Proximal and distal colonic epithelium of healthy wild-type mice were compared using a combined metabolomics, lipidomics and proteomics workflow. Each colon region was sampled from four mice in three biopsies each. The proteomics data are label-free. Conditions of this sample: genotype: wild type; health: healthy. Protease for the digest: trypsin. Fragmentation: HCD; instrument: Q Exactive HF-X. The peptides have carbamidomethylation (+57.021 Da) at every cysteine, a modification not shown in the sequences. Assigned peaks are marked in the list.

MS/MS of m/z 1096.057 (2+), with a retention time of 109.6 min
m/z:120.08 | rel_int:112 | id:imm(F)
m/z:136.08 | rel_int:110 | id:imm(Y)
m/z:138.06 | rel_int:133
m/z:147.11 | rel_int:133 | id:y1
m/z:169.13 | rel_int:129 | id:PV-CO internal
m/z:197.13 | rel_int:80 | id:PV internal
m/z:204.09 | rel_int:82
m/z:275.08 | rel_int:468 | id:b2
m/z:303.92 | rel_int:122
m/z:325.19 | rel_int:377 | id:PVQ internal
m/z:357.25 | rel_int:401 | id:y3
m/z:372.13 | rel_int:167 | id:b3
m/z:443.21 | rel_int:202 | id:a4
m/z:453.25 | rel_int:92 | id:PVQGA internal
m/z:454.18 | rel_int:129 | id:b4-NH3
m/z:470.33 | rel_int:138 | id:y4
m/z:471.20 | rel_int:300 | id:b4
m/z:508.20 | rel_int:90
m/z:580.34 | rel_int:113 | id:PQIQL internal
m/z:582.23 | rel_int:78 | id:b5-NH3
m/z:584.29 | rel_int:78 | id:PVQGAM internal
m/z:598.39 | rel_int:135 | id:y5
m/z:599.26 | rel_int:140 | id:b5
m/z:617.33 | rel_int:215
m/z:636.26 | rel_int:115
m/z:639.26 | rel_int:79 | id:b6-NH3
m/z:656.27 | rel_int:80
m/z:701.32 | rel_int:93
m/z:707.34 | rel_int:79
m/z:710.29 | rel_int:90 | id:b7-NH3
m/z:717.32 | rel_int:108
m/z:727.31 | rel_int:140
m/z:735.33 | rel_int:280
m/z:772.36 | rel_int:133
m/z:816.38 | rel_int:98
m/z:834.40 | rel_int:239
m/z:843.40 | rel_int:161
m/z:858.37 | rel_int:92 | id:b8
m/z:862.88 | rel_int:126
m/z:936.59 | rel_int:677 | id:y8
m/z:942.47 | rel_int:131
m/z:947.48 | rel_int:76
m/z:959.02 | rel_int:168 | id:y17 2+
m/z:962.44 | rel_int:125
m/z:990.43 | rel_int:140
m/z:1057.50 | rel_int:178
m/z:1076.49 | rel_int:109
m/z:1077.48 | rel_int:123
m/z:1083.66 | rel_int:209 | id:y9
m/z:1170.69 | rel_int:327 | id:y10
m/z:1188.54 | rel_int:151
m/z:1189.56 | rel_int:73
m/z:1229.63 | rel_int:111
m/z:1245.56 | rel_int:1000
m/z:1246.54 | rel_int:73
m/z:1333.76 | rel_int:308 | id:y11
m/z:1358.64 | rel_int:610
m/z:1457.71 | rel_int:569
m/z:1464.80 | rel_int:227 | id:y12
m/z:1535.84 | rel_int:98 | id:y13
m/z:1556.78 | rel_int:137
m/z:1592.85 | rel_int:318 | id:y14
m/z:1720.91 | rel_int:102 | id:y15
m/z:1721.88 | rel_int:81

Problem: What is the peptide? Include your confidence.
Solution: CNPVQGAMYSFPQIQLPLK
Certainty: 99%
Likely co-fragmented peptide: AGYTDQVVIGMDVAASEFYR, 2+, precursor 1096.52. Ions: b5 508.20, b6 636.26, y5 701.32, b7 735.33, y6 772.36, b8 834.40, y7 843.40, y8 942.47, b9 947.48, y9 1057.50, y10 1188.54, y11 1245.56, y12 1358.64, y13 1457.71, y14 1556.78